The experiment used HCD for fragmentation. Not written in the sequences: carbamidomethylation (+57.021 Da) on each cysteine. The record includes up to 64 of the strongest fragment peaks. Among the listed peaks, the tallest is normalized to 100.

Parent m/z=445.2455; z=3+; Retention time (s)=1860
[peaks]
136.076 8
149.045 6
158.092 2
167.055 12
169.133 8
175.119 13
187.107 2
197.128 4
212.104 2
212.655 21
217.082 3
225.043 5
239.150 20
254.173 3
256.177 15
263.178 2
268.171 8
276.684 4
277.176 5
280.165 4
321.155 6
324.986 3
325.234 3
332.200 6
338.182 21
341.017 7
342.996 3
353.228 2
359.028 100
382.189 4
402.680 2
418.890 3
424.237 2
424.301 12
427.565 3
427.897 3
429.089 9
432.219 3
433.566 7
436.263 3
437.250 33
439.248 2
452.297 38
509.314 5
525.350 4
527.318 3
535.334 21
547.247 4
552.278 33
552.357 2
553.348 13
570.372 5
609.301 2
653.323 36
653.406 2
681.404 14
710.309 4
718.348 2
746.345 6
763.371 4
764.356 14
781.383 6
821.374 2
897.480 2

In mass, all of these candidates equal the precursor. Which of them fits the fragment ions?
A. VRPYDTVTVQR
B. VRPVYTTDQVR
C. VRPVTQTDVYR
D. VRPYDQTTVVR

Option C: VRPVTQTDVYR.

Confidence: 0.99
Annotation:
- 136.076: imm. Y
- 158.092: y1-NH3+
- 169.133: int PV-CO
- 175.119: y1+
- 197.128: int PV
- 217.082: int TD
- 239.150: b2-NH3+
- 256.177: b2+
- 268.171: b5-H2O++
- 277.176: b5++
- 321.155: y2-NH3+
- 325.234: a3+
- 332.200: b6-H2O++
- 338.182: y2+
- 353.228: b3+
- 382.189: y6-H2O++
- 424.301: a4+
- 437.250: y3+
- 452.297: b4+
- 525.350: a5+
- 535.334: b5-H2O+
- 552.278: y4+
- 553.348: b5+
- 653.323: y5+
- 653.406: a6+
- 681.404: b6+
- 763.371: y6-H2O+
- 764.356: y6-NH3+
- 781.383: y6+
- 897.480: b8+